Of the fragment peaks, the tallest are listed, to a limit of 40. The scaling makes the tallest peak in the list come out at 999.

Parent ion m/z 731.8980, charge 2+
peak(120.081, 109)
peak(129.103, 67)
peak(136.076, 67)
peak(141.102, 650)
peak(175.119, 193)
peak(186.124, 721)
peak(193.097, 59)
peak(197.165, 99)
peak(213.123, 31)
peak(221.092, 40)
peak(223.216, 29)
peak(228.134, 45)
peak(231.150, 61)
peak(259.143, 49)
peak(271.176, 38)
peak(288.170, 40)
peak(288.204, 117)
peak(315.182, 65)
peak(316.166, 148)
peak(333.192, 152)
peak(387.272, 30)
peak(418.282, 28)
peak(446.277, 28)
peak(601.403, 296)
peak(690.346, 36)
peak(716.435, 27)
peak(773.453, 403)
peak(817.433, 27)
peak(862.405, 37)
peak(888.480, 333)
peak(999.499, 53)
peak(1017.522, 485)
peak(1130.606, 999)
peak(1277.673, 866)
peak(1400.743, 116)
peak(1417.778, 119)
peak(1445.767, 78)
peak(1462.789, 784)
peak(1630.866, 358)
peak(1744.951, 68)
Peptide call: (cam)-KFLEDGDTLVIR
Match probability: 75%
Also possible: K(cam)FLEDGDTLVIR, probability 15%
The doubt is over which residue is modified.
Peak identities (top candidate): y1+ 175.119 | y2+ 288.204 | y3+ 387.272 | y5+ 601.403 | y6+ 716.435 | y7+ 773.453 | y8+ 888.480 | y9+ 1017.522 | y10+ 1130.606 | y11+ 1277.673 | b1+ 186.124 | b2+ 333.192 | b3+ 446.277 | b5+ 690.346 | y2-NH3+ 271.176 | b2-H2O+ 315.182 | b2-NH3+ 316.166 | a3+ 418.282 | parent+ 1462.789 | Imm-F 120.081

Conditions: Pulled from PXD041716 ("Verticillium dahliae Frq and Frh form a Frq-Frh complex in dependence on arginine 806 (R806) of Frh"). Sample species: Verticillium dahliae JR2. Digestion protease: trypsin. The mass spectrometer used for acquisition was Q Exactive HF. The software merged each recognised isotope cluster into one peak at charge 1.